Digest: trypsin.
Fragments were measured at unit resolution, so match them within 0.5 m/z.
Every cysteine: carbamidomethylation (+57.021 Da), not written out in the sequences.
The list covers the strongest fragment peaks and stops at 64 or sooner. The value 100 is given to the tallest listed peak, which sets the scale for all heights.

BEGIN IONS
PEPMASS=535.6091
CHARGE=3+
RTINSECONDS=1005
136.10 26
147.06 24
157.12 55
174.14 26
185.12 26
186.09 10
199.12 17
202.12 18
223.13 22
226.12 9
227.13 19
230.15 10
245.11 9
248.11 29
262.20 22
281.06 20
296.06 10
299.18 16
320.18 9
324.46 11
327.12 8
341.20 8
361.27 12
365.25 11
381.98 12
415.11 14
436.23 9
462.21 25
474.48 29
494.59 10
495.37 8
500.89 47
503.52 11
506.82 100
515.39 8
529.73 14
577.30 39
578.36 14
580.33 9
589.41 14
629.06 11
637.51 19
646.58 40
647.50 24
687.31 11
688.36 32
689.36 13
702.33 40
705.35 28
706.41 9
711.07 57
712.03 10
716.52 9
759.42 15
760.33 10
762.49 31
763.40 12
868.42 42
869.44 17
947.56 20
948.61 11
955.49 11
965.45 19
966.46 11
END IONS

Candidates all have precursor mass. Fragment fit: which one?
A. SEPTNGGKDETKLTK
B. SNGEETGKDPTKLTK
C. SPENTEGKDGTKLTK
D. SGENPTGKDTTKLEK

C, i.e. SPENTEGKDGTKLTK.

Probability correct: 0.99
Peaks accounted for:
- 147.06: y1
- 157.12: a2
- 185.12: b2
- 230.15: y2-H2O
- 248.11: y2
- 296.06: b3-H2O or y5++
- 324.46: y6++
- 361.27: y3
- 381.98: y7++
- 474.48: y9++ or y13+++
- 506.82: y14+++
- 589.41: y11++
- 646.58: y12++
- 711.07: y13++
- 759.42: y14++
- 762.49: y7
- 763.40: y7 iso1
- 947.56: y9
- 948.61: y9 iso1